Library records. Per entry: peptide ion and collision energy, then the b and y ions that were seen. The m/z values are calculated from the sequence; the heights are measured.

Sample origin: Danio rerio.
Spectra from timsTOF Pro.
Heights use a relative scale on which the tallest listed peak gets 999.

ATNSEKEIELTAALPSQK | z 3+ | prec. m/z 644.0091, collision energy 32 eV
275.171,110 (y2+)|362.203,143 (y3+)|
374.167,165 (b4+)|437.219,571 (b8++)|
459.256,395 (y4+)|464.777,758 (y9++)|
501.741,571 (b9++)|503.210,373 (b5+)|
558.283,999 (b10++)|572.340,329 (y5+)|
608.806,417 (b11++)|631.305,549 (b6+)|
643.377,285 (y6+)|679.844,252 (b13++)|
714.409,878 (y13++)|714.414,758 (y7+)|
760.347,615 (b7+)|778.930,241 (y14++)|
815.462,428 (y8+)|873.431,230 (b8+)|
928.546,209 (y9+)|1002.474,285 (b9+)|
1057.589,143 (y10+)|1115.558,670 (b10+)|
1358.680,318 (b13+)

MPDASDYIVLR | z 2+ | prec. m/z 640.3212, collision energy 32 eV
288.203,401 (y2+)|344.127,384 (b3+)|
387.271,937 (y3+)|415.165,178 (b4+)|
500.355,812 (y4+)|502.197,232 (b5+)|
617.224,98 (b6+)|663.419,259 (y5+)|
778.446,999 (y6+)|780.287,250 (b7+)|
865.478,714 (y7+)|893.371,205 (b8+)|
936.515,580 (y8+)|992.439,98 (b9+)|
1051.542,758 (y9+)|1148.595,285 (y10+)

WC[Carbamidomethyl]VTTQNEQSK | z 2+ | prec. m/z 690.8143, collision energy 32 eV
234.145,398 (y2+)|347.117,999 (b2+)|
362.203,407 (y3+)|446.186,291 (b3+)|
491.246,407 (y4+)|547.233,330 (b4+)|
605.289,194 (y5+)|648.281,291 (b5+)|
733.348,233 (y6+)|776.340,340 (b6+)|
834.395,378 (y7+)|890.383,204 (b7+)|
935.443,504 (y8+)|1034.511,310 (y9+)|
1194.542,97 (y10+)

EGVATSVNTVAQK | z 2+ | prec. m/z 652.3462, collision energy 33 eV
187.071,126 (b2+)|275.171,28 (y2+)|
286.140,170 (b3+)|346.208,474 (y3+)|
357.177,185 (b4+)|445.277,210 (y4+)|
458.225,94 (b5+)|545.257,35 (b6+)|
546.325,462 (y5+)|644.325,201 (b7+)|
660.367,349 (y6+)|758.368,116 (b8+)|
759.436,377 (y7+)|846.468,659 (y8+)|
859.416,135 (b9+)|947.516,999 (y9+)|
1018.553,600 (y10+)|1029.521,91 (b11+)|
1117.621,214 (y11+)|1157.580,28 (b12+)

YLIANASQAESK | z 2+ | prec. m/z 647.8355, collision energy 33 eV
234.145,88 (y2+)|277.155,999 (b2+)|
363.187,103 (y3+)|390.239,147 (b3+)|
434.225,157 (y4+)|461.276,94 (b4+)|
562.283,105 (y5+)|646.356,57 (b6+)|
649.315,193 (y6+)|720.352,99 (y7+)|
733.388,65 (b7+)|834.395,25 (y8+)|
905.432,195 (y9+)|1018.516,241 (y10+)|
1131.600,73 (y11+)

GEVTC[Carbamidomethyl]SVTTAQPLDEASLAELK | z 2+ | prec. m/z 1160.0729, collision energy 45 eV
260.197,784 (y2+)|286.140,387 (b3+)|
387.187,483 (b4+)|389.239,784 (y3+)|
460.277,473 (y4+)|547.218,398 (b5+)|
573.361,999 (y5+)|634.250,462 (b6+)|
660.393,398 (y6+)|731.430,236 (y7+)|
733.319,301 (b7+)|834.366,730 (b8+)|
860.472,548 (y8+)|935.414,226 (b9+)|
975.499,290 (y9+)|1006.451,311 (b10+)|
1088.583,333 (y10+)|1134.510,462 (b11+)|
1185.636,107 (y11+)|1313.695,387 (y12+)|
1384.732,226 (y13+)|1459.673,440 (b14+)|
1485.780,97 (y14+)|1586.827,290 (y15+)